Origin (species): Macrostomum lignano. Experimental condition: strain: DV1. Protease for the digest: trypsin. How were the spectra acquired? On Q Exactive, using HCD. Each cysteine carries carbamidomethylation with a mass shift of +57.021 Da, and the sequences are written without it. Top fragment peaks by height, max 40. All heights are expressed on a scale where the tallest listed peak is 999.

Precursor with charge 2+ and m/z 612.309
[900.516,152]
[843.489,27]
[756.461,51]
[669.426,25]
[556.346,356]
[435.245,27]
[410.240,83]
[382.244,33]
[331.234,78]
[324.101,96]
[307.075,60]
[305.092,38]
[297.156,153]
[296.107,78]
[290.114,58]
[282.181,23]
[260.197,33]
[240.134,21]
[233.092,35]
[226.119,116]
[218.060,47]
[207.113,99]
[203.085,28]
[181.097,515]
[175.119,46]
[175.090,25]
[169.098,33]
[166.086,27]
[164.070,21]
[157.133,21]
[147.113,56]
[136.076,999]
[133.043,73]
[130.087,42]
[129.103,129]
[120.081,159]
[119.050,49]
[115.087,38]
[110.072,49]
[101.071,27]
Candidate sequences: {"YCGSSLPQALK": "99%"}
Mods: only the fixed ones
Molecular formula: C53H86N14O17S
Matched intensity: 66%
Cleavages seen: 8 of 10
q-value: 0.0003
Neutral mass: 1222.603 Da
Order not shown by the fragments: Y1-C2, P7-Q8
What each peak is:
147.113 y(1) +K
260.197 y(2) +L
331.234 y(3) +A
556.346 y(5) +PQ
669.426 y(6) +L
756.461 y(7) +S
843.489 y(8) +S
900.516 y(9) +G
324.101 b(2) +YC
129.103 y(1)-H2O
130.087 y(1)-NH3
296.107 a(2)
218.060 int CG
226.119 int PQ
297.156 int PQA
305.092 int CGS
410.240 int LPQA
101.071 Imm-Q
133.043 Imm-C(cam)
136.076 Imm-Y